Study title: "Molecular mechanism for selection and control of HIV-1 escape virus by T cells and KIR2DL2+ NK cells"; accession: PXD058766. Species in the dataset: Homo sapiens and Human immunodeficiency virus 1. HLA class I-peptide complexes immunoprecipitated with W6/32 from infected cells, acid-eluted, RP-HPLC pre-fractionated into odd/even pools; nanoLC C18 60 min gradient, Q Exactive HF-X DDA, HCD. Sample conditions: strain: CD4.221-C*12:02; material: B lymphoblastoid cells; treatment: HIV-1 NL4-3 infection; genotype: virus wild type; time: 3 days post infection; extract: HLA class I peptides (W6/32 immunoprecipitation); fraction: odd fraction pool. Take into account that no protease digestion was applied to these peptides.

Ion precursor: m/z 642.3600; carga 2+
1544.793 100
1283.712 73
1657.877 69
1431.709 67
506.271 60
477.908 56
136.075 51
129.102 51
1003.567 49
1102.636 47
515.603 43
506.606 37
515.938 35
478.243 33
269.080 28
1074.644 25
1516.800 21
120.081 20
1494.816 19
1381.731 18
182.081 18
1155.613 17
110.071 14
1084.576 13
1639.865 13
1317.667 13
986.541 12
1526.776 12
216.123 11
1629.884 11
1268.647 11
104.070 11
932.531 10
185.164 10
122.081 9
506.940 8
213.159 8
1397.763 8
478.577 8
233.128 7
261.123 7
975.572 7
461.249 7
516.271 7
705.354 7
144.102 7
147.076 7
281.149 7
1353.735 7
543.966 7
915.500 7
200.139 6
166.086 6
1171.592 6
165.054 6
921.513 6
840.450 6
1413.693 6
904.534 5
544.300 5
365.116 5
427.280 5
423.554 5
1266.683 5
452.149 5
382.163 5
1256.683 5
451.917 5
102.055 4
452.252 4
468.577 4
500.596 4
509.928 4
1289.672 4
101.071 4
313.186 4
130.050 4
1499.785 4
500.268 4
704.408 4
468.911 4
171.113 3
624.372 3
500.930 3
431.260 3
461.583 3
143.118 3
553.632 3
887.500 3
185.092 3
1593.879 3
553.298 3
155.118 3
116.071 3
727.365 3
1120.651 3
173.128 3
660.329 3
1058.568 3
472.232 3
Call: KAYNLRSVAVY
How sure: 99%
Molecular formula: C59H94N16O16
Precursor error: +1.6 ppm
Intensity explained: 26%
Bonds covered: 6 of 10
Protein match: ATP-dependent RNA helicase DDX42 (DDX42, Q86XP3)
Protein positions: 351-361
Residues whose order the peaks leave open: N4-V8
Explained peaks: immonium Y at 136.08, y1 at 182.08, b2 at 200.14, y2 at 281.15, y8-H2O++ at 452.25, a8 at 904.53, b8-NH3 at 915.50, y8 at 921.51, b8 at 932.53, a9 at 975.57, b9-NH3 at 986.54, b9 at 1003.57, a10 at 1074.64, y9 at 1084.58, b10 at 1102.64, y10 at 1155.61, parent at 1283.71